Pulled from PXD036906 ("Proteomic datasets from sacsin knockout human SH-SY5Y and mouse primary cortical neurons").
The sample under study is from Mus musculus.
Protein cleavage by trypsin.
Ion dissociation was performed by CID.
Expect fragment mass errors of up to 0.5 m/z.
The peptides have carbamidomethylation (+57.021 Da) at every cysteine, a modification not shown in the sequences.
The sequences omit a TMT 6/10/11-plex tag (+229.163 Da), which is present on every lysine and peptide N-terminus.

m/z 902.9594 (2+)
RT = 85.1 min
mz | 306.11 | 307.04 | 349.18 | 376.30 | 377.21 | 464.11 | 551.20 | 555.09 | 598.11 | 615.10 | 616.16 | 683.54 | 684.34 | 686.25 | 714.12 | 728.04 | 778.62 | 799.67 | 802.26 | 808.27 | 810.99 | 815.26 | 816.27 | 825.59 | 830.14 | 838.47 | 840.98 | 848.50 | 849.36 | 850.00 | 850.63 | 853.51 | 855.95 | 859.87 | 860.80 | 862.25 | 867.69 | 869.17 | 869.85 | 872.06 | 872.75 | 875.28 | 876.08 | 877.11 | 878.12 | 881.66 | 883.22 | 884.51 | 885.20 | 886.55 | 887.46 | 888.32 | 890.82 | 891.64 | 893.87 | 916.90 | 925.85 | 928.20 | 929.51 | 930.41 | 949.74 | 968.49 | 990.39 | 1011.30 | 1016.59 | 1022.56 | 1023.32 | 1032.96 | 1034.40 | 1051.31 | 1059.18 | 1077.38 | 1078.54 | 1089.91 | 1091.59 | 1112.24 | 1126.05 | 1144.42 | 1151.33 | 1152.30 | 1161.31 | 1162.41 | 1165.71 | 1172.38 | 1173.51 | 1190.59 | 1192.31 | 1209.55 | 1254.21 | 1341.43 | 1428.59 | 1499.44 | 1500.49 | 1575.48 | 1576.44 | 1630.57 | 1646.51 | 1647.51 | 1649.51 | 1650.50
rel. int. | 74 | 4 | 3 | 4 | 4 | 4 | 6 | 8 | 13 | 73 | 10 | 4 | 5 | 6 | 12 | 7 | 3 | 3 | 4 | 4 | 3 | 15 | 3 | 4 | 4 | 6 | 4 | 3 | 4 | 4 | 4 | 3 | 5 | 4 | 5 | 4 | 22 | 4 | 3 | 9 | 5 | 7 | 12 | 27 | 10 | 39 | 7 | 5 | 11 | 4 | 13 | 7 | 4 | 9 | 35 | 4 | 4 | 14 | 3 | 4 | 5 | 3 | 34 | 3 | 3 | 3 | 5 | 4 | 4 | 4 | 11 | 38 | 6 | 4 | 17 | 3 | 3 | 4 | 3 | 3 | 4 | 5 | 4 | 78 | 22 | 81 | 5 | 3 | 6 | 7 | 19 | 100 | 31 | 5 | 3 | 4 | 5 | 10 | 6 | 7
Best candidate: FSSYYLSLPPDMR
Match probability: 99%
PTMs: only the fixed ones; Formula: C81[13C]4H126N17[15N]O23S; Mass error: -1.4 ppm; Protein: Asparagine synthetase [glutamine-hydrolyzing] (Asns, Q61024); Protein positions: 425-437; Species: Mus musculus; Measured neutral mass: 1803.904 Da; Order not fixed by the main ion series: P9-D11
Fragment annotation: y2+ = 306.11; a1+ = 349.18; b2+ = 464.11; b3+ = 551.20; y5-NH3+ = 598.11; y5+ = 615.10; y5+ isotope = 616.16; a4+ = 686.25; b4+ = 714.12; y7+ = 815.26; y7+ isotope = 816.27; a5+ = 849.36; b5+ = 877.11; b5+ isotope = 878.12; prec-H2O++ = 893.87; y8+ = 928.20; b6+ = 990.39; b7+ = 1077.38; b7+ isotope = 1078.54; y9+ = 1091.59; b8-H2O+ = 1172.38; b8-H2O+ isotope = 1173.51; b8+ = 1190.59; y11+ = 1341.43; y12+ = 1428.59; b11+ = 1499.44; b11+ isotope = 1500.49; b12+ = 1630.57